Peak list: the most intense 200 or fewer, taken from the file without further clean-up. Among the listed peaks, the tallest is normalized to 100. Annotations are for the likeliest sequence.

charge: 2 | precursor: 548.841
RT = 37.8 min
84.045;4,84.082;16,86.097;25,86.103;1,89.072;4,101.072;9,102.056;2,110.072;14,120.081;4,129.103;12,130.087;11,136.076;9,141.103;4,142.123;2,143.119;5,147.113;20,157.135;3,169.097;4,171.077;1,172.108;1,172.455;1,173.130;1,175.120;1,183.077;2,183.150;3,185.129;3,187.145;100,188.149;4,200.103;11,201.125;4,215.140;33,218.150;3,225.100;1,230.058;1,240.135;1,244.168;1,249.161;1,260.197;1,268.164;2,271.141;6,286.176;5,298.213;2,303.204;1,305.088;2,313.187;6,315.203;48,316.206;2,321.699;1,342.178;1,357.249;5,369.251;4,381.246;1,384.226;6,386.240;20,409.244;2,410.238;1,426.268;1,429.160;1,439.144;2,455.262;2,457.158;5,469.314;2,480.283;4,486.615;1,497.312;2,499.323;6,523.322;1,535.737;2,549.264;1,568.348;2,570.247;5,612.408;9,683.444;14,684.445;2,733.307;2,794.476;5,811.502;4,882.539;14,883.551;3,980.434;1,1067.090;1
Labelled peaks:
ion	m/z
y1	147.113
y2	218.150
y3	315.203
y4	386.240
y5	499.323
y6	612.408
y7	683.444
y8	811.502
y9	882.539
b2	215.140
b3	286.176
y1-H2O	129.103
y1-NH3	130.087
y2-NH3	201.125
y8-NH3	794.476
b3-H2O	268.164
a2	187.145
int(AP-CO)	141.103
int(LA-CO)	157.135
int(AP)	169.097
int(AQ-CO)	172.108
int(LA)	185.129
int(AQ)	200.103
int(APA)	240.135
int(AQA)	271.141
int(ALL)	298.213
int(LAQ)	313.187
int(ALLA)	369.251
int(LAQA)	384.226
int(QALL)	426.268
immonium Q-NH3	84.045
immonium K-NH3	84.082
immonium L/I	86.097
immonium Q	101.072
a2 iso1	188.149
y3 iso1	316.206
y7 iso1	684.445
Match: TLAQALLAPAK
Confidence: 99%
PTMs: none
Calculated mass: 1095.6652 Da
Source protein: 6-phosphogluconolactonase (SMACR_00174, A0A8S8ZIU3)
Observed mass: 1095.667 Da

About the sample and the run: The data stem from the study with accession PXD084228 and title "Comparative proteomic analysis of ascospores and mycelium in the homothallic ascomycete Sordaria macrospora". The sample comes from Sordaria macrospora. Sample details: genotype: wild type; medium: SWG medium. The digesting enzyme was trypsin. Spectra were recorded on Q Exactive HF using HCD fragmentation.